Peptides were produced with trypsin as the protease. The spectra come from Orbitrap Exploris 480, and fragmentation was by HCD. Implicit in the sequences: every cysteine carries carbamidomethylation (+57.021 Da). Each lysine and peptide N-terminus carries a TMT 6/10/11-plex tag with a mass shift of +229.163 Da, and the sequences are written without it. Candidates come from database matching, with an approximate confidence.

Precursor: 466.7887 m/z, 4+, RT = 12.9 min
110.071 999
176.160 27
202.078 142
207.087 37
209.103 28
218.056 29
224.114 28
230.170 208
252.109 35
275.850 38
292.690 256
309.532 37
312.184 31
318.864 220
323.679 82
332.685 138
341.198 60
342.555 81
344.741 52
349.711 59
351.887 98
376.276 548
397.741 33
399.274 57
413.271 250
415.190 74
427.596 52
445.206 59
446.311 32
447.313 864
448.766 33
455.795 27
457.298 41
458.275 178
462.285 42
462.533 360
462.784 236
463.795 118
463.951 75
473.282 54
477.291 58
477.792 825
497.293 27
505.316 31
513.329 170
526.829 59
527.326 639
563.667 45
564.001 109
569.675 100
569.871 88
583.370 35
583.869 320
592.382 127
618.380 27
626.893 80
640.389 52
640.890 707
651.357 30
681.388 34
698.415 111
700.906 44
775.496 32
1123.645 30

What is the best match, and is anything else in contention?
{"TKHEVINHAK": 0.99}

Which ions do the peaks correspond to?
110.071 -> immonium H, 209.103 -> internal HA, 224.114 -> internal NH-CO, 230.170 -> intact tag, 252.109 -> internal NH, 275.850 -> b3+++, 292.690 -> y3++, 318.864 -> b4+++, 341.198 -> y4-NH3++, 344.741 -> b2++, 349.711 -> y4++, 351.887 -> b5+++, 376.276 -> y1, 397.741 -> y5-NH3++, 413.271 -> b3++, 427.596 -> b7+++, 447.313 -> y2, 462.285 -> precursor-H2O++++, 462.533 -> precursor-NH3++++, 462.784 -> precursor-NH3++++ iso1, 473.282 -> b8+++, 477.792 -> b4++, 527.326 -> b5++, 583.869 -> b6++, 640.890 -> b7++, 681.388 -> y4-NH3, 698.415 -> y4, 700.906 -> b8-NH3++